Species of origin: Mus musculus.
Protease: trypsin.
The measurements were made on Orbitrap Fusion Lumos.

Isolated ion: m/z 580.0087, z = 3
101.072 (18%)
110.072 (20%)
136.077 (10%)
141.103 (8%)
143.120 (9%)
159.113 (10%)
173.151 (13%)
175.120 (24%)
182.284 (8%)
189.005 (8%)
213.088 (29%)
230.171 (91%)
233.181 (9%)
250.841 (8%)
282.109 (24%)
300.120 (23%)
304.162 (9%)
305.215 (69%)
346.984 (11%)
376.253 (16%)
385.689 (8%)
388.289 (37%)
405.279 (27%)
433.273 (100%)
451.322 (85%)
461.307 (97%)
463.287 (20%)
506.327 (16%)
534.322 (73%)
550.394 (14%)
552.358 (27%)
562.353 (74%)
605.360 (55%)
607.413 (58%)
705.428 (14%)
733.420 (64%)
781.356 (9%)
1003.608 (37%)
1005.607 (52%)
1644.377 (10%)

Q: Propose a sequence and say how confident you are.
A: [+304.2071]-ASAAQPDSVGVK[+304.2071], probability 99%

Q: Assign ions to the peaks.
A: 451.322 [y1+], 550.394 [y2+], 607.413 [y3+], 376.253 [b1+], 463.287 [b2+], 534.322 [b3+], 605.360 [b4+], 733.420 [b5+], 506.327 [a3+], 705.428 [a5+], 282.109 [int(PDS-H2O)], 300.120 [int(PDS)], 101.072 [imm(Q)], 305.215 [tag ion]

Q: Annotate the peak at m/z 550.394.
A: The peak at m/z 550.394 belongs to y2+, i.e. the last 2 residues (VK), charge 1+.

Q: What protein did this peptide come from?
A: E3 ubiquitin/ISG15 ligase TRIM25 (Trim25, Q61510), residues 431 to 442.